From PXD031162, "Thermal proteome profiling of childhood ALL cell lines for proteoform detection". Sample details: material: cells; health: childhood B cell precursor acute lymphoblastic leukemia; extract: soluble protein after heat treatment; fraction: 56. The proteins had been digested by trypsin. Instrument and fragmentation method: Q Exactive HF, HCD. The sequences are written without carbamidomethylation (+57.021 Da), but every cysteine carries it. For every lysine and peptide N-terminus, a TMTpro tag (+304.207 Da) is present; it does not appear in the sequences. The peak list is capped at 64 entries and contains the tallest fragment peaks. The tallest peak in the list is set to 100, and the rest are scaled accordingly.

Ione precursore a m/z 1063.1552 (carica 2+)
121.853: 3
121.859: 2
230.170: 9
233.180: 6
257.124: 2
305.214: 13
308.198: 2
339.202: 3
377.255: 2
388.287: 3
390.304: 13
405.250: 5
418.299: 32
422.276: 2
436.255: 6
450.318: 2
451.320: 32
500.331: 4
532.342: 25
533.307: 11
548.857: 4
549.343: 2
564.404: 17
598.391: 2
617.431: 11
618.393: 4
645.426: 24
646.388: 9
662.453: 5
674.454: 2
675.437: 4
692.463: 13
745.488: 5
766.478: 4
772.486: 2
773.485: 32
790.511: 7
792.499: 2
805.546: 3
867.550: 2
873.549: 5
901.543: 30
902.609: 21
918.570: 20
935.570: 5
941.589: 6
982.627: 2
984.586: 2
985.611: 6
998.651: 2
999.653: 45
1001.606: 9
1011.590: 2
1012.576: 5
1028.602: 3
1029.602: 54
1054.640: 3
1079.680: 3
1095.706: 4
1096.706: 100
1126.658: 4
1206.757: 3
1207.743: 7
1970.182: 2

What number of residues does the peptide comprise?
13 amino acid residues.

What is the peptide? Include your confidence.
INLQQQPPPLQIK (99%)

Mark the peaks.
451.32  y1
564.40  y2
692.46  y3
805.55  y4
902.61  y5
999.65  y6
500.33  y6 2+
1096.71  y7
548.86  y7 2+
418.30  b1
532.34  b2
645.43  b3
773.49  b4
901.54  b5
1029.60  b6
1126.66  b7
674.45  y3-H2O
675.44  y3-NH3
982.63  y6-NH3
1079.68  y7-NH3
1207.74  y8-NH3
1011.59  b6-H2O
1012.58  b6-NH3
390.30  a1
617.43  a3
745.49  a4
873.55  a5
1001.61  a6
1054.64  p-NH3 2+
257.12  int(QQ)
308.20  int(PPL)
339.20  int(PLQ)
405.25  int(PPPL)
436.26  int(PPLQ)
533.31  int(PPPLQ)
549.34  int(PPLQI)
646.39  int(PPPLQI)
305.21  cleaved tag

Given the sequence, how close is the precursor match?
+2.0 ppm, based on a calculated m/z of 1063.1531.